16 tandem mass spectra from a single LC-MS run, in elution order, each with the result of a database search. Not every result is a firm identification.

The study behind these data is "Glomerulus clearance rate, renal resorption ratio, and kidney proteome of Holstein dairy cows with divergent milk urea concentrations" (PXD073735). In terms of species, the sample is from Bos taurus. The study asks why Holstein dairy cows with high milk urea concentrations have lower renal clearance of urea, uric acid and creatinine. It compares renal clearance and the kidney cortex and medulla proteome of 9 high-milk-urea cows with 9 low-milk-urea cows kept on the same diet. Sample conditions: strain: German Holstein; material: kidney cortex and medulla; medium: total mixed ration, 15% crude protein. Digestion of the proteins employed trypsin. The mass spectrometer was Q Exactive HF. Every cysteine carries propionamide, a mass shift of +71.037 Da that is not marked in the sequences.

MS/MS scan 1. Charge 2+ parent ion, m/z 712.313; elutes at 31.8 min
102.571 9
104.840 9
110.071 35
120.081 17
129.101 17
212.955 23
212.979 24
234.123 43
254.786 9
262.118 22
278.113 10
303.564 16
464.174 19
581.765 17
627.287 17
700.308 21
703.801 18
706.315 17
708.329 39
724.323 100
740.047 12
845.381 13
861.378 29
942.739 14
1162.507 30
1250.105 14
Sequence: NFSDVHP[Oxidation]EYGSR
Estimated probability: 30%
Competing matches: NFSDVH[Oxidation]PEYGSR (confidence 5%)
The peaks do not settle the modification site.
Measured neutral mass: 1422.611 Da
Fragment annotation for the first candidate:
724.323: y6
234.123: a2
110.071: Imm-H
1162.507: y10
861.378: y7
262.118: b2
700.308: b6
464.174: b4
703.801: prec-NH3++
581.765: y10++
706.315: y6-H2O
120.081: Imm-F

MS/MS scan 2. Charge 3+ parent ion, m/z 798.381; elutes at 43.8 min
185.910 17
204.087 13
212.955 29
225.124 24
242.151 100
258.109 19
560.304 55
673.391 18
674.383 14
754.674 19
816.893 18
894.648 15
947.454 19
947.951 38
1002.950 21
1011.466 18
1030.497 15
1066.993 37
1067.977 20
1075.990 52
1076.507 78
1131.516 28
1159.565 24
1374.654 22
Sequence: LQEQFDEQSKENENIGDQLK isolated at M+1
Estimated probability: 90%
Theoretical neutral mass: 2391.1190 Da | Taxon: Bos taurus | Measured neutral mass: 2392.121 Da (M+1 peak) | Residues whose order the peaks leave open: L1-Q2, F5-K10, N12-N14, G16-D17, L19-K20
Fragment annotation:
242.151: b2
560.304: y5
1075.990: y18++
947.951: y16++ 13C
1066.993: b18++
1131.516: y19-NH3++
225.124: b2-NH3
1159.565: y10
1002.950: b17++
947.454: y16++
258.109: QE internal
1011.466: y17++
673.391: y6
1030.497: y9

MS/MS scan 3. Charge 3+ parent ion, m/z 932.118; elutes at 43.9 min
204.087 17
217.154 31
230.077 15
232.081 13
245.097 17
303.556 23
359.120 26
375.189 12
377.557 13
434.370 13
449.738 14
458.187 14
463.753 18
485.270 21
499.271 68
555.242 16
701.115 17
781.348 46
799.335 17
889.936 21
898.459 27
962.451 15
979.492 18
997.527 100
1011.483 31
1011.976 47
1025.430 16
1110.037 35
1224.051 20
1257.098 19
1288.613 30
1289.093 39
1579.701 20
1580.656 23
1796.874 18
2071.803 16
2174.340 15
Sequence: KKPSEEAAGVPTGGPQEN[Deamidated]PM[Oxidation]PVNDEVV isolated at M+1
Estimated probability: 45%
Competing matches: KKPSEEAAGVPTGGPQ[Deamidated]ENPM[Oxidation]PVNDEVV isolated at M+1 (confidence 10%)
Measured neutral mass: 2793.332 Da (M+1 peak)
Fragment annotation for the first candidate:
997.527: b10
499.271: b10++
1011.976: b20++
1289.093: b25++
1110.037: b22++
217.154: y2
898.459: b9
359.120: NDE internal
889.936: b18++
245.097: PM[Oxidation] internal
555.242: PVNDE internal
230.077: ND internal
449.738: b9++
458.187: VNDE internal

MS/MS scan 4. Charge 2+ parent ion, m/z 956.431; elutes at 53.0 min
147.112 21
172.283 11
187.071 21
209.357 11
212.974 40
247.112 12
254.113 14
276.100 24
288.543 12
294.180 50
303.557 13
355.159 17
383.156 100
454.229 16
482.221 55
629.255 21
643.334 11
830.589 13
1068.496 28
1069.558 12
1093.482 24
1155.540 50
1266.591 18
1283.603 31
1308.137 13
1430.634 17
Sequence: VN[Ammonia-loss]GEVM[Oxidation]QSSNTNQMVFK
Estimated probability: 70%
Measured neutral mass: 1910.847 Da
Fragment annotation:
383.156: b4
482.221: b5
294.180: y2
1155.540: y10
1283.603: y11
1068.496: y9
276.100: M[Oxidation]Q internal
629.255: b6
187.071: GE internal
147.112: y1
1266.591: y11-NH3
355.159: a4
1430.634: y12
454.229: a5
254.113: b3
247.112: VM[Oxidation] internal

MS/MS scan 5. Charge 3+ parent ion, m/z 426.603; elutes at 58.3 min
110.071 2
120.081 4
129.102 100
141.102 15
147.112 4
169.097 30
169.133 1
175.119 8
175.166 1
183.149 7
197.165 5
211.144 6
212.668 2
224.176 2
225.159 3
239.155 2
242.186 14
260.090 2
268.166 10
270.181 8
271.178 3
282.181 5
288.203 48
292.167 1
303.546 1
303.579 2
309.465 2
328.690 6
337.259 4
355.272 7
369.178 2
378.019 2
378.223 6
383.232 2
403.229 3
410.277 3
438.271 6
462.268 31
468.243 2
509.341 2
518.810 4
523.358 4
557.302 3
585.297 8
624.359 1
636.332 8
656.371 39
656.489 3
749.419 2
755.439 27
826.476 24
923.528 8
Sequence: LKLPAVVT[Dehydrated]ADLR
Estimated probability: 85%
Theoretical neutral mass: 1276.7867 Da | Measured neutral mass: 1276.787 Da | Residues whose order the peaks leave open: L1-K2, T8-A9
Fragment annotation:
288.203: y2
656.371: y6
462.268: y9++
169.097: PA internal
755.439: y7
826.476: y8
141.102: PA-CO internal
242.186: b2
268.166: PAV internal
923.528: y9
175.119: y1
270.181: AVV internal
355.272: b3
183.149: LP-CO internal
328.690: y6++
211.144: LP internal
378.223: y7++
282.181: LPA internal
337.259: b3-H2O
518.810: y10++
523.358: b5
225.159: b2-NH3
403.229: y3
557.302: y5
271.178: y2-NH3
410.277: KLPA internal
369.178: VT[Dehydrated]AD internal
224.176: b2-H2O
169.133: b3-H2O++

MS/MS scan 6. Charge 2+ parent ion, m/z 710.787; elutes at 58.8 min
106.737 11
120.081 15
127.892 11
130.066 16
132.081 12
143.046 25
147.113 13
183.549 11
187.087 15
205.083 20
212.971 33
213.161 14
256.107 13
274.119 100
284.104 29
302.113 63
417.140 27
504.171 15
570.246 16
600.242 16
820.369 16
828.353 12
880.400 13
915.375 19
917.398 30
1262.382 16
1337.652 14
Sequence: DWDSPYSHDLDA
Estimated probability: 80%
Measured neutral mass: 1419.559 Da
Fragment annotation:
274.119: a2
302.113: b2
917.398: y8
284.104: b2-H2O
417.140: b3
205.083: y2
600.242: PYSHD internal
570.246: y5
504.171: b4

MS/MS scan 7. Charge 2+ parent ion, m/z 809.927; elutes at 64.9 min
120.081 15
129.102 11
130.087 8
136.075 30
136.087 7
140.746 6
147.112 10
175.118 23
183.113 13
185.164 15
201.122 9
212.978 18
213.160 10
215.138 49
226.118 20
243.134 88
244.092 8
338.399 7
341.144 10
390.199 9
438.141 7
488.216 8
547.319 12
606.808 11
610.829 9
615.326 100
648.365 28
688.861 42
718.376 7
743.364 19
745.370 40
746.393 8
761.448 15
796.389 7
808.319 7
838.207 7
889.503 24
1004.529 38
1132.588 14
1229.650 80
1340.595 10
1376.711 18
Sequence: VE[Methyl]FPQDQLTTLTGR
Estimated probability: 90%
Theoretical neutral mass: 1617.8362 Da | Taxon: Bos taurus | Measured neutral mass: 1617.839 Da | Residues whose order the peaks leave open: V1-E2, T10-G13
Fragment annotation:
243.134: b2
1229.650: y11
215.138: a2
688.861: y12++
1004.529: y9
648.365: y6
889.503: y8
175.118: y1
226.118: PQ internal
1376.711: y12
120.081: Imm-F
761.448: y7
1132.588: y10
547.319: y5
606.808: y11-NH3++
341.144: PQD internal
390.199: b3
244.092: QD internal

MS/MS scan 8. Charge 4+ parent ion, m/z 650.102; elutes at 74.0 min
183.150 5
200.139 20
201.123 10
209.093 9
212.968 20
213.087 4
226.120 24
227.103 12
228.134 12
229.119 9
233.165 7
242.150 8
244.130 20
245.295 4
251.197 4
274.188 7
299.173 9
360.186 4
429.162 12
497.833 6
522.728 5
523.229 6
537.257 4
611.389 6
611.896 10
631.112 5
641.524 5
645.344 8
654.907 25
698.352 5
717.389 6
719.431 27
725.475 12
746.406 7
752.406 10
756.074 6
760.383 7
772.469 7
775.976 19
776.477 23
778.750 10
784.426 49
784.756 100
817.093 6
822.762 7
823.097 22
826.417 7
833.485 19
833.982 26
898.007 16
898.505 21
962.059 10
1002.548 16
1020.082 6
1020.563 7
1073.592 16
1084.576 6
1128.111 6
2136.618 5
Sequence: KDPSEDKEDIESNLLRPIGVALR isolated at M+3
Estimated probability: 99%
Theoretical neutral mass: 2593.3711 Da | Taxon: Bos taurus | Measured neutral mass: 2596.379 Da (M+3 peak) | Residues whose order the peaks leave open: P3-D6, N13-L14, L15-R16, P17-R23
Fragment annotation:
784.756: y21+++ 13C
784.426: y21+++
719.431: y13++
833.982: y15++ 13C
654.907: y12++
226.120: b2-H2O
776.477: y14++ 13C
823.097: y22+++ 13C
898.505: y16++ 13C
244.130: b2
833.485: y15++
775.976: y14++
898.007: y16++
429.162: DPSE internal
725.475: y7
227.103: b2-NH3
228.134: GVA internal
611.896: y11++ 13C
962.059: y17++
822.762: y22+++
611.389: y11++
523.229: b9++ 13C
497.833: y9++
522.728: b9++

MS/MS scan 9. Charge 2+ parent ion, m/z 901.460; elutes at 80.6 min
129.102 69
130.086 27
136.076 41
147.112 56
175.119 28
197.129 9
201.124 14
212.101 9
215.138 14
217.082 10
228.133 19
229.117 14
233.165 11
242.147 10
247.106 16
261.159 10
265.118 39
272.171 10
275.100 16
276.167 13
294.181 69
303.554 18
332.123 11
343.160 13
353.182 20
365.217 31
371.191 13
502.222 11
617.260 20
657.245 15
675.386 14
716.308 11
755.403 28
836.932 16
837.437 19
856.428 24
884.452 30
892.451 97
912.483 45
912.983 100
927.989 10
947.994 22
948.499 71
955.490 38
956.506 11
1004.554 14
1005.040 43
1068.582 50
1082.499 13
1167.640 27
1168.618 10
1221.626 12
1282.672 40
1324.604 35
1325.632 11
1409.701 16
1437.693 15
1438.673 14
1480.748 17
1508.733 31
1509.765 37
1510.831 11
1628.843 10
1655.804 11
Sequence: none found
Measured neutral mass: 1800.905 Da

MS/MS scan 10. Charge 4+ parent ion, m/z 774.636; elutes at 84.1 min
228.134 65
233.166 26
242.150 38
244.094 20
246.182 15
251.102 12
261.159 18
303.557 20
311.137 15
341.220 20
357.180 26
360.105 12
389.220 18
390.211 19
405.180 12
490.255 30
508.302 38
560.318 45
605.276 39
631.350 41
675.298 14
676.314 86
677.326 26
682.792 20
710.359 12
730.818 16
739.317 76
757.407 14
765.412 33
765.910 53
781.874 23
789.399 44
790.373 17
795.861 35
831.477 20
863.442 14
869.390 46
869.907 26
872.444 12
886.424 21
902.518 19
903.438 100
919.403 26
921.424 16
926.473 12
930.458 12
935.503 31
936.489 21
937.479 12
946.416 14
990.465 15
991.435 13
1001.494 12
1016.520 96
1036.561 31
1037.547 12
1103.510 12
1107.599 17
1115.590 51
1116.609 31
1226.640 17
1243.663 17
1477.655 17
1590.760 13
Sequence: INEMAPHQPDSQEIFLQVLNLADDEVK isolated at M+2
Estimated probability: 98%
Theoretical neutral mass: 3092.5125 Da | Taxon: Bos taurus | Measured neutral mass: 3094.515 Da (M+2 peak) | Residues whose order the peaks leave open: I1-N2, M4-Q8, P9-E13, D24-E25, V26-K27
Fragment annotation:
903.438: y8
1016.520: y9
676.314: y6
739.317: b13++
228.134: b2
1115.590: y10
869.390: b15++
789.399: y7
605.276: y5
242.150: LQ internal
795.861: b14++
490.255: y4
357.180: b3
233.166: IF-CO internal
886.424: y8-NH3
341.220: LQV internal
244.094: NE internal
261.159: IF internal
389.220: FLQ internal
1477.655: b13
1226.640: y11-NH3
1243.663: y11
730.818: b13-NH3++
921.424: b8
246.182: y2
360.105: DDE internal

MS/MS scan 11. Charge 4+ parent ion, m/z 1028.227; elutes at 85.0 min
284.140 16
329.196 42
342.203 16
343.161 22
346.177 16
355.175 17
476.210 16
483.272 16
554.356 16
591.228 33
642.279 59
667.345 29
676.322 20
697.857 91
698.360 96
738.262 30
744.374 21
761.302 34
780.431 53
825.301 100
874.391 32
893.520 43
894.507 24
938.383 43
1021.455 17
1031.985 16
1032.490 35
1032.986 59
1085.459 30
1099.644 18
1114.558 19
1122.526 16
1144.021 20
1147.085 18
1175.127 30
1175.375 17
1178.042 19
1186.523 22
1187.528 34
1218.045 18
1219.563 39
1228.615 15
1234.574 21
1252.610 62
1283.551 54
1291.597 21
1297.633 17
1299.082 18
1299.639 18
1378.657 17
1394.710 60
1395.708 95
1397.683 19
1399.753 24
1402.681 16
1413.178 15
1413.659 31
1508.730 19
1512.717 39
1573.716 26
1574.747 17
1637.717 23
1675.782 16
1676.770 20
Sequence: KYDFLIIEDDPYYFMQFN[Deamidated]KPWAPTFLSM[Oxidation]DEDGR isolated at M+1
Estimated probability: 45%
Competing matches: KYDFLIIEDDPYYFMQFNKPWAPTFLSM[Oxidation]DEDGR isolated at M+2 (confidence 30%); KYDFLIIEDDPYYFMQ[Deamidated]FNKPWAPTFLSM[Oxidation]DEDGR isolated at M+1 (confidence 15%)
Either deamidation, or the instrument picked a heavier isotope.
Taxon: Bos taurus | Measured neutral mass: 4108.879 Da (M+1 peak)
Fragment annotation for the first candidate:
825.301: y7
1252.610: b10
642.279: y11++
1032.986: b16-NH3++
1283.551: y11
780.431: b6
938.383: y8
893.520: b7
1219.563: y11-CH4SO
1512.717: b12
1032.490: b16-H2O++
1187.528: y10 13C
761.302: y7-CH4SO
591.228: y5
874.391: y8-CH4SO
1413.659: b22++
1085.459: y9
738.262: y6
667.345: b5
1573.716: y14-CH4SO
1637.717: y14
1186.523: y10
1234.574: b10-H2O
1144.021: y19++
1299.082: y21++
1021.455: y9-CH4SO
355.175: PWA internal
476.210: y4
483.272: KPWA internal
284.140: PW internal
1675.782: b13
346.177: PTF internal

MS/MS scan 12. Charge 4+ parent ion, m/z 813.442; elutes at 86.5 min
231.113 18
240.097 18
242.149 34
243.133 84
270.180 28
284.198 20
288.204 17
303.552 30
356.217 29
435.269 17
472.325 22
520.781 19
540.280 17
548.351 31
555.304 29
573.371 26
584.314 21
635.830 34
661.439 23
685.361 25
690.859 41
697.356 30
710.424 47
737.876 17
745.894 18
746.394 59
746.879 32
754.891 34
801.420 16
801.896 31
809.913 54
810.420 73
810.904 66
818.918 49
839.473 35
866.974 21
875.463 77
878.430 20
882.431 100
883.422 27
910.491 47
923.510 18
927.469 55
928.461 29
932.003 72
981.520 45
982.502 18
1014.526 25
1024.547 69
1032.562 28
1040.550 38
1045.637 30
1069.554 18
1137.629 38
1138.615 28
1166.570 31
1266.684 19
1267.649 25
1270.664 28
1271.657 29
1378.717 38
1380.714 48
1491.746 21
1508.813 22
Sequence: LELAQSGLDLFTVLLQQNELNAEHTALLR isolated at M+1
Estimated probability: 99%
Theoretical neutral mass: 3248.7405 Da | Taxon: Bos taurus | Measured neutral mass: 3249.739 Da (M+1 peak) | Residues whose order the peaks leave open: L1-E2, A4-Q5, S6-D9, F11-T12, A26-L27, L28-R29
Fragment annotation:
243.133: b2
875.463: y15++
810.420: y14-NH3++
932.003: y16++
1024.547: y9
746.394: y13-H2O++ 13C
927.469: b9
809.913: y14-H2O++
818.918: y14++
1380.714: y12
710.424: y6
910.491: y8
981.520: y17++
690.859: y12++
1040.550: b10
1137.629: y10
839.473: y7
242.149: LQ internal
754.891: y13++
1271.657: b12-NH3
555.304: b5
356.217: b3
1270.664: b12-H2O
573.371: y5
472.325: y4
1491.746: y13-NH3
1266.684: y11
745.894: y13-H2O++
288.204: y2

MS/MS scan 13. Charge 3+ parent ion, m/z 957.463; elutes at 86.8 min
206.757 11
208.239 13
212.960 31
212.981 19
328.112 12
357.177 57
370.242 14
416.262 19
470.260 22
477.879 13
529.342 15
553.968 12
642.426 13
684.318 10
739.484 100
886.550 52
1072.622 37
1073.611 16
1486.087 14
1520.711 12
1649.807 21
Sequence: LDQIPFGDM[Oxidation]WPDDSYWFPLLLQR isolated at M+2
Estimated probability: 75%
Competing matches: LDQIPFGDMW[Oxidation]PDDSYWFPLLLQR isolated at M+2 (confidence 10%)
The peaks do not settle the modification site.
Taxon: Bos taurus | Measured neutral mass: 2869.367 Da (M+2 peak)
Fragment annotation for the first candidate:
739.484: y6
357.177: b3
886.550: y7
1072.622: y8
470.260: b4
1649.807: y13
416.262: y3
529.342: y4
370.242: y6++
642.426: y5
328.112: PDD internal

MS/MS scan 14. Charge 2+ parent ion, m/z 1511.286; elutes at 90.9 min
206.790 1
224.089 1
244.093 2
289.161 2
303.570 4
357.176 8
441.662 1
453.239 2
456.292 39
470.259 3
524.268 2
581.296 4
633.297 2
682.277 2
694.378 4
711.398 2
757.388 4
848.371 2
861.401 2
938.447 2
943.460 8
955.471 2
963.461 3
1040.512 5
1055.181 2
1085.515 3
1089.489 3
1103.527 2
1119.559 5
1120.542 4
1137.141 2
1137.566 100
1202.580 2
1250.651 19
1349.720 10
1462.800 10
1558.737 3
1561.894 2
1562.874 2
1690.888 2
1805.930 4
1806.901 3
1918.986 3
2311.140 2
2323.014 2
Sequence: QDLIAGIDEFLDEVIVLPPGEWDPAIR isolated at M+1
Estimated probability: 99%
Theoretical neutral mass: 3019.5543 Da | Taxon: Bos taurus | Measured neutral mass: 3020.557 Da (M+1 peak) | Residues whose order the peaks leave open: Q1-D2, A5-I7, D8-E9, F10-L11, D12-V14, G20-E21, W22-D23, P24-R27
Fragment annotation:
1137.566: y10
456.292: y4
1250.651: y11
1462.800: y13
1349.720: y12
943.460: y8
357.176: b3
1119.559: y10-H2O
1040.512: y9
1120.542: y10-NH3
694.378: b7-NH3
581.296: b6-NH3
1805.930: y16
757.388: y6
470.259: b4
1085.515: b10-NH3
682.277: PPGEWD internal
955.471: b9
711.398: b7
244.093: b2
453.239: b4-NH3
938.447: b9-NH3
524.268: b5-NH3

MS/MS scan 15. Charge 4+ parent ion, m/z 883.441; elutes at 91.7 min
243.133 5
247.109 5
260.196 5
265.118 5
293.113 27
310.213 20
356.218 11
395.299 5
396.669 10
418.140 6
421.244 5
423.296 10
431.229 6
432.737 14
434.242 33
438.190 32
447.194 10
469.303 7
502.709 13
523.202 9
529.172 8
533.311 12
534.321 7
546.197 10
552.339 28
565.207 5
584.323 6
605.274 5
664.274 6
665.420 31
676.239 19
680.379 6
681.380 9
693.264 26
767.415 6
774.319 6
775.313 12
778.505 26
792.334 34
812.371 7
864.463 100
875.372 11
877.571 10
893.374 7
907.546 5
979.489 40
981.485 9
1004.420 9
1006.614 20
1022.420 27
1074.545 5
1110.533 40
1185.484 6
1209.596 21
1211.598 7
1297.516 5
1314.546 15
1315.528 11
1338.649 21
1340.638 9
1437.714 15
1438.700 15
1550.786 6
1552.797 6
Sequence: QCDQFVTEYEPVLIEILVEVMDPSFVCLK isolated at M+2
Estimated probability: 99%
Theoretical neutral mass: 3527.7278 Da | Taxon: Bos taurus | Measured neutral mass: 3529.735 Da (M+2 peak) | Residues whose order the peaks leave open: Q1-D3, P11-I16, L28-K29
Fragment annotation:
864.463: y7
979.489: y8
1110.533: y9
792.334: b6
434.242: y3
665.420: PVLIEI internal
552.339: PVLIE internal
293.113: EY internal
1022.420: b8
693.264: b5
1209.596: y10
1338.649: y11
310.213: PVL internal
676.239: b5-NH3
1314.546: b10
1437.714: y12
432.737: y7++
533.311: y4
775.313: b6-NH3
875.372: b7-H2O
356.218: LIE internal
546.197: b4
423.296: PVLI internal
681.380: y5 13C
1004.420: b8-H2O
523.202: TEYE internal
529.172: b4-NH3
893.374: b7
469.303: LIEI internal
680.379: y5
1550.786: y13
767.415: y6
431.229: PSFV internal
774.319: b6-H2O
418.140: b3
1185.484: b9
1297.516: b10-NH3
565.207: CDQF internal
265.118: EY-CO internal
605.274: PSFVC internal
243.133: IE internal
260.196: y2

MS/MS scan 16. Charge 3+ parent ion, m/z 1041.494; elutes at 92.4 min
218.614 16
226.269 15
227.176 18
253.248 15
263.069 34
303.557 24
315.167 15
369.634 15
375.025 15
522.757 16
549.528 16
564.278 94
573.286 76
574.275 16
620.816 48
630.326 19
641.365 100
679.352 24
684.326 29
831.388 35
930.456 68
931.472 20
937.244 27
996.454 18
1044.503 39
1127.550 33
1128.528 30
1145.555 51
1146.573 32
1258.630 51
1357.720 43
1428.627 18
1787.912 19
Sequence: RPSIDDFVNTLVSDLDLDFETFLM[Oxidation]DST isolated at M+1
Estimated probability: 90%
Theoretical neutral mass: 3120.4485 Da | Taxon: Bos taurus | Measured neutral mass: 3121.460 Da (M+1 peak) | Residues whose order the peaks leave open: R1-D6, S13-D16, L17-E20, T21-T27
Fragment annotation:
564.278: b10-H2O++
573.286: b10++
930.456: b8
1145.555: b10
1258.630: b11
620.816: b11-H2O++
1357.720: b12
1044.503: b9
831.388: b7
263.069: M[Oxidation]D internal
1127.550: b10-H2O
1146.573: b20++
1128.528: b10-NH3
684.326: b6
679.352: b12++
1787.912: b16
522.757: b9++
315.167: VNT internal